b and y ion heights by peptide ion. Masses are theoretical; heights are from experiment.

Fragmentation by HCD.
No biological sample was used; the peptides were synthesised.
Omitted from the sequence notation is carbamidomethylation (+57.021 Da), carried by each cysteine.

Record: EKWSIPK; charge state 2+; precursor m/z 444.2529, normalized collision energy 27
• 147.113, 12 y1
• 244.166, 100 y2
• 258.145, 3 b2
• 357.250, 9 y3
• 379.732, 16 y6++
• 531.256, 2 b4
• 630.361, 65 y5
• 644.340, 7 b5
• 741.393, 2 b6
• 758.456, 2 y6

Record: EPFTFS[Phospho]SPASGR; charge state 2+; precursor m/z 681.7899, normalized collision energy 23
• 175.119, 4 y1
• 227.103, 3 b2
• 232.140, 13 y2
• 319.172, 16 y3
• 444.684, 6 y8++
• 475.219, 3 b4
• 487.262, 47 y5
• 495.208, 20 y9++
• 568.742, 29 y10++
• 617.269, 12 y11++
• 622.287, 5 b5
• 741.293, 100 y7
• 888.361, 52 y8
• 989.409, 26 y9
• 1136.477, 10 y10

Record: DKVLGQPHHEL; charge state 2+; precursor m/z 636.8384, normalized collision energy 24
• 244.129, 27 b2
• 343.198, 36 b3
• 398.203, 18 y3
• 456.282, 27 b4
• 506.770, 18 b9++
• 571.291, 73 b10++
• 579.325, 27 y10++
• 632.315, 73 y5
• 641.362, 27 b6
• 817.395, 100 y7
• 875.473, 9 b8
• 930.479, 73 y8
• 1029.548, 36 y9

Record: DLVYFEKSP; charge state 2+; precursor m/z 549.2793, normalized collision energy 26
• 116.071, 38 y1
• 203.103, 16 y2
• 229.118, 100 b2
• 328.187, 52 b3
• 331.198, 11 y3
• 385.690, 4 y6++
• 435.224, 9 y7++
• 460.240, 10 y4
• 491.250, 7 b4
• 607.309, 33 y5
• 638.318, 4 b5
• 767.361, 5 b6
• 770.372, 64 y6
• 869.440, 20 y7
• 895.456, 2 b7
• 982.488, 19 b8

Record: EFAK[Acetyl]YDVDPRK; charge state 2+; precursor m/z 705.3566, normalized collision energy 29
• 147.113, 5 y1
• 277.118, 9 b2
• 348.155, 1 b3
• 400.267, 100 y3
• 515.294, 4 y4
• 518.261, 8 b4
• 531.783, 9 y8++
• 567.301, 16 y9++
• 614.362, 5 y5
• 640.835, 3 y10++
• 681.324, 1 b5
• 729.389, 19 y6
• 796.351, 4 b6
• 892.452, 39 y7
• 895.420, 1 b7
• 1010.447, 1 b8
• 1062.558, 11 y8
• 1133.595, 10 y9

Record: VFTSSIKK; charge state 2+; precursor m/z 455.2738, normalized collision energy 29
• 147.113, 5 y1
• 247.144, 25 b2
• 275.208, 9 y2
• 332.205, 3 y6++
• 348.192, 2 b3
• 388.292, 2 y3
• 405.740, 14 y7++
• 475.324, 4 y4
• 562.356, 17 y5
• 663.404, 100 y6
• 810.472, 35 y7

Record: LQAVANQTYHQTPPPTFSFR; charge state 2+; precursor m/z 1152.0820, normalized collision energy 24
• 175.119, 10 y1
• 242.150, 5 b2
• 313.187, 7 b3
• 409.219, 5 y3
• 556.288, 3 y4
• 826.442, 4 b8
• 851.441, 10 y7
• 910.939, 12 y15++
• 946.458, 9 y16++
• 948.494, 100 y8
• 989.505, 5 b9
• 995.992, 12 y17++
• 1031.511, 8 y18++
• 1049.542, 24 y9
• 1095.540, 4 y19++
• 1126.564, 13 b10
• 1177.600, 16 y10
• 1254.623, 14 b11
• 1314.659, 18 y11
• 1355.670, 63 b12
• 1477.722, 4 y12
• 1578.770, 12 y13
• 1891.909, 4 y16

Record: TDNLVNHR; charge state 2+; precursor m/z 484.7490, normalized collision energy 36
• 175.119, 78 y1
• 217.082, 33 b2
• 312.178, 17 y2
• 319.690, 8 y5++
• 331.125, 29 b3
• 426.221, 72 y3
• 525.289, 100 y4
• 638.373, 18 y5
• 752.416, 48 y6